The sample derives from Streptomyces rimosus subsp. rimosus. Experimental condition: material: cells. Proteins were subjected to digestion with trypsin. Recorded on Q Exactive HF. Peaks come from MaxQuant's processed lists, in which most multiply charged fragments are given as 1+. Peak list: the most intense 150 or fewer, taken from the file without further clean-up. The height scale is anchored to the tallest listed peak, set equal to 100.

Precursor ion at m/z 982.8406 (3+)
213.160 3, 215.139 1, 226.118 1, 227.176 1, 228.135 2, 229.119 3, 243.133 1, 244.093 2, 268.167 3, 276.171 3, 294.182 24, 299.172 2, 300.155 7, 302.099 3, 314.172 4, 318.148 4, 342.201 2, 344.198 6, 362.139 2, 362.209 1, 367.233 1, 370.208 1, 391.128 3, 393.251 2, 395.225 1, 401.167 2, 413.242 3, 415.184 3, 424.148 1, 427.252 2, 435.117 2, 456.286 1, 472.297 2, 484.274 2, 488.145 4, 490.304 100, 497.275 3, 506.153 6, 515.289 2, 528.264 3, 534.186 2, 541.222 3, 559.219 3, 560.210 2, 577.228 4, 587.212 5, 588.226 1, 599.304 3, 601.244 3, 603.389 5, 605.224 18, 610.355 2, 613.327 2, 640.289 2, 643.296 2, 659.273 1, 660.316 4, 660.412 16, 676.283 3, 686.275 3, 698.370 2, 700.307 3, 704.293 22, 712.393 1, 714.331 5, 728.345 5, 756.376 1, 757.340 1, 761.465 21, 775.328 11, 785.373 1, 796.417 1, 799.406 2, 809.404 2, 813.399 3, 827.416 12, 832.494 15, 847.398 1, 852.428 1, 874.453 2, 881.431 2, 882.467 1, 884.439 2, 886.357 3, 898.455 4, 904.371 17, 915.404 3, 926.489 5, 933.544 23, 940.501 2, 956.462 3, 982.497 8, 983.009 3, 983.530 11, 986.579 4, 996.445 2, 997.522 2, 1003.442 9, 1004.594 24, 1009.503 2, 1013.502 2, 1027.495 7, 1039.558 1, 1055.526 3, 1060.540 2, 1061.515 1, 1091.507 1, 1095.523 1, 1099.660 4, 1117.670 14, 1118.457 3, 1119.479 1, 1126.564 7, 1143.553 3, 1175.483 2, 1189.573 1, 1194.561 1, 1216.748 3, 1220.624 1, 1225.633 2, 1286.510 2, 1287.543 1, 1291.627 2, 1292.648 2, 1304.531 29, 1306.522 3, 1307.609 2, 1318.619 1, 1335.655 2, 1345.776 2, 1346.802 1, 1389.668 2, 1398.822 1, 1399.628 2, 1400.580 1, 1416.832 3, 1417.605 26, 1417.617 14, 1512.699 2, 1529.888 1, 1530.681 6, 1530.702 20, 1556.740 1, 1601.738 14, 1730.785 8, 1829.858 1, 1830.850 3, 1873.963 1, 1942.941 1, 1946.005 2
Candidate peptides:
#1 AGDM[+15.9949]DVVAEVDGELIAEVLATATGIPVFK (confidence 99%)
Modifications: oxidation on M4
Elemental formula: C130H212N30O45S
Precursor error: +1.9 ppm
Share of listed intensity explained: 67%
Backbone bonds with an ion: 25 of 28
Protein's organism: Streptomyces rimosus
Measured neutral mass: 2945.500 Da
Peaks accounted for: 294.182 [y2] | 393.251 [y3] | 490.304 [y4] | 603.389 [y5] | 660.412 [y6] | 761.465 [y7] | 832.494 [y8] | 933.544 [y9] | 1004.594 [y10] | 1117.670 [y11] | 1216.748 [y12] | 1345.776 [y13] | 1529.888 [y15] | 244.093 [b3] | 391.128 [b4] | 506.153 [b5] | 605.224 [b6] | 704.293 [b7] | 775.328 [b8] | 904.371 [b9] | 1003.442 [b10] | 1118.457 [b11] | 1175.483 [b12] | 1304.531 [b13] | 1417.617 [b14] | 1530.702 [b15] | 1601.738 [b16] | 1730.785 [b17] | 1829.858 [b18] | 1942.941 [b19] | 276.171 [y2-H2O] | 986.579 [y10-H2O] | 1099.660 [y11-H2O] | 488.145 [b5-H2O] | 587.212 [b6-H2O] | 686.275 [b7-H2O] | 886.357 [b9-H2O] | 1286.510 [b13-H2O] | 1512.699 [b15-H2O] | 577.228 [a6] | 213.160 [internal VL] | 215.139 [internal EL-CO] | 227.176 [internal LI] | 229.119 [internal EV] | 243.133 [internal EL] | 268.167 [internal GIP] | 300.155 [internal VAE] | 302.099 [internal DGE] | 314.172 [internal DVV] | 342.201 [internal EVL] | 344.198 [internal PVF] | 362.139 [internal M[+15.9949]DV] | 367.233 [internal GIPV] | 401.167 [internal EVDG] | 413.242 [internal GELI] | 415.184 [internal AEVD] | 435.117 [internal GDM[+15.9949]D]